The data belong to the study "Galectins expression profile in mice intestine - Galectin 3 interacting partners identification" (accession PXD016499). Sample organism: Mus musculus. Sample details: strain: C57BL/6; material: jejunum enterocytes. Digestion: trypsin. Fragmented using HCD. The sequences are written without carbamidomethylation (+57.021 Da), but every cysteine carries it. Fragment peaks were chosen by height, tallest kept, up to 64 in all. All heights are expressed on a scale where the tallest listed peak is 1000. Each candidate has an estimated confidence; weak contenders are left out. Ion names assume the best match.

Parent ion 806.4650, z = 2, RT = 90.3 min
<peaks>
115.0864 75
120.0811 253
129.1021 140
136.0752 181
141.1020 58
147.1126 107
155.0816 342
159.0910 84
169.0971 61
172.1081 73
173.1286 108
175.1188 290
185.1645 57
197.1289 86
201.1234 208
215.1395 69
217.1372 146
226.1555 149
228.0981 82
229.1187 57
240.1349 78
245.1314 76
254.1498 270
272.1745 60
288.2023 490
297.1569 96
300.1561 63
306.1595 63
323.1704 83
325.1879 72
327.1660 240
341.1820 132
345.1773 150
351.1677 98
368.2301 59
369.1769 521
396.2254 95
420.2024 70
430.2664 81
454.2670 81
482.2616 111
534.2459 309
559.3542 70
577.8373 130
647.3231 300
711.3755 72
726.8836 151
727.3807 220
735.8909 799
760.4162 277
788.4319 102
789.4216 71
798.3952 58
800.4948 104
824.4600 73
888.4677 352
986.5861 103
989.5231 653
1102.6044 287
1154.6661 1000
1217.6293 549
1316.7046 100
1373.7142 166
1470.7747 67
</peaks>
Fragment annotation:
mz,ion
175.1188,y(1) +R
288.2023,y(2) +L
559.3542,y(5) +GTL
800.4948,y(7) +LQ
986.5861,y(8) +W
1154.6661,y(10) +PA
577.8373,y(10) 2+
201.1234,b(2) +VT
345.1773,b(4) +GS
240.1349,b(3)-H2O
327.1660,b(4)-H2O
173.1286,a(2)
159.0910,immonium W
Candidates:
1. VTGSIPAWLQGTLLR, 99%
Formula: C74H122N20O20
Error: +0.6 ppm
Intensity explained: 26%
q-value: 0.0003
From protein: Beta,beta-carotene 15,15'-dioxygenase (Bco1, Q9JJS6)
Observed mass: 1610.915 Da